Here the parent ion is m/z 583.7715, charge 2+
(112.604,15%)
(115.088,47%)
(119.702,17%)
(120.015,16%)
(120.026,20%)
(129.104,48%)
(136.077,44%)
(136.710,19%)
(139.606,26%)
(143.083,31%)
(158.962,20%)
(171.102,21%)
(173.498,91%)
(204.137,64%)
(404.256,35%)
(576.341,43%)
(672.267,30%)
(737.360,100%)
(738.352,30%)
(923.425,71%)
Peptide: AATGEC[+58.0055]TATVGK
Conf.: 99%
Mods: carboxymethylation on C6; Elemental formula: C46H79N13O20S; Explained intensity: 56%; Bonds covered: 6 of 11; Order not fixed by the main ion series: G4-E5, T7-A8, T9-V10, G11-K12
Ions assigned: y2 204.137 | y4 404.256 | y6 576.341 | y7 737.360 | y9 923.425 | b2 143.083 | y1-H2O 129.104 | a2 115.088

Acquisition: The protease here was trypsin. Instrument used: Orbitrap Fusion.